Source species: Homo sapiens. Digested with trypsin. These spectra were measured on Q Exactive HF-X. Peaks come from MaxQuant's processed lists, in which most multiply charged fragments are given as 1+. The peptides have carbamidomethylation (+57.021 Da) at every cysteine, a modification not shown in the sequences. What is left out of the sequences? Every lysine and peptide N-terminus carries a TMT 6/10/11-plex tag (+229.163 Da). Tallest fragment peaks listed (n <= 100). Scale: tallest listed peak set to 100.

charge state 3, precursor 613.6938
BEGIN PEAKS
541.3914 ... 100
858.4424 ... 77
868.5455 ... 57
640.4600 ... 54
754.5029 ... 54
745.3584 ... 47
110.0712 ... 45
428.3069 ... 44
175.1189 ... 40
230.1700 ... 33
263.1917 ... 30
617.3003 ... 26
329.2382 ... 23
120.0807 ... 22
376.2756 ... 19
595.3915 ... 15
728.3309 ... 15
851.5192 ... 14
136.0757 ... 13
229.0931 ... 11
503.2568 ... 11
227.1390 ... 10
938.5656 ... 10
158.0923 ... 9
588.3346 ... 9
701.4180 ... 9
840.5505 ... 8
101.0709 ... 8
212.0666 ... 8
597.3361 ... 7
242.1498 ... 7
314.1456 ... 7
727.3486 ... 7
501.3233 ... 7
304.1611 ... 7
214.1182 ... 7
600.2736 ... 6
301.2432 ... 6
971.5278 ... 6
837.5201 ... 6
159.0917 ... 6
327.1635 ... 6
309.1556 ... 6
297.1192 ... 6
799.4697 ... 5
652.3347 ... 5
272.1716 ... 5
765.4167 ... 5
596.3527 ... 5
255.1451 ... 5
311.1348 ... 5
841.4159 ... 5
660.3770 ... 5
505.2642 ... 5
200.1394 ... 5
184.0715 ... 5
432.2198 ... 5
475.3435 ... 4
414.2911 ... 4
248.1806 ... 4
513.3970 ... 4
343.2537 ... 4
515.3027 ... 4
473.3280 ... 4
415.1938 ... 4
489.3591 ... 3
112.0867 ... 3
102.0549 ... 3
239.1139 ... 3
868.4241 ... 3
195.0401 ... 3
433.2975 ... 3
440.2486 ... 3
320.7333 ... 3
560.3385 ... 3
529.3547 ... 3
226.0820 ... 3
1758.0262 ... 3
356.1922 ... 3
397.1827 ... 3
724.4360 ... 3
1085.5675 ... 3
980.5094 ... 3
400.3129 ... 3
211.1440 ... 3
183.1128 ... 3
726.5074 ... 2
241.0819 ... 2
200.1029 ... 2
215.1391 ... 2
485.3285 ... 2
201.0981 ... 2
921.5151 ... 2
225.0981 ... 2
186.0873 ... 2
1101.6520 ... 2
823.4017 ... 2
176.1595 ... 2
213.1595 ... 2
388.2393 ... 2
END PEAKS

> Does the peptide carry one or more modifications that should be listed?
Negative.

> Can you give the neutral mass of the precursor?
In daltons, 1838.060, from (m/z − 1.00728) × 3.

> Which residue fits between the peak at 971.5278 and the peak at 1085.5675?
A residue mass of 114.0429, that of asparagine (N), matches the observed gap of 114.0397.

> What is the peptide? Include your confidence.
- VVLVNNILQNAQER	very strong

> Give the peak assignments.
{"541.39": "b3", "858.44": "y7", "868.55": "b6", "640.46": "b4", "754.50": "b5", "745.36": "y6", "428.31": "b2", "175.12": "y1", "230.17": "intact tag", "617.30": "y5", "329.24": "b1", "728.33": "y6-NH3", "851.52": "b6-NH3", "229.09": "internal NN", "503.26": "y4", "158.09": "y1-NH3", "840.55": "a6", "101.07": "Q immonium", "242.15": "internal LQ", "314.15": "internal QNA", "727.35": "y6-H2O", "304.16": "y2", "214.12": "internal VN", "600.27": "y5-NH3", "301.24": "a1", "971.53": "y8", "309.16": "y5 2+", "841.42": "y7-NH3", "432.22": "y3", "513.40": "a3", "415.19": "y3-NH3", "112.09": "R-NH3 immonium", "102.05": "E immonium", "356.19": "internal LQN", "1085.57": "y9", "400.31": "a2", "726.51": "a5", "200.10": "internal AQ", "201.10": "internal NN-CO", "186.09": "internal NA", "213.16": "internal VL"}

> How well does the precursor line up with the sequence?
That is an error of +1.0 ppm, since the calculated m/z is 613.6932.

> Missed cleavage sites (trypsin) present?
Zero missed sites.

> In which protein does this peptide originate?
SNARE-associated protein Snapin (SNAPIN, O95295), residues 92 to 105.

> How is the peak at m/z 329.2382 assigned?
m/z 329.2382 corresponds to b1, i.e. the first residue (V), charge 1+.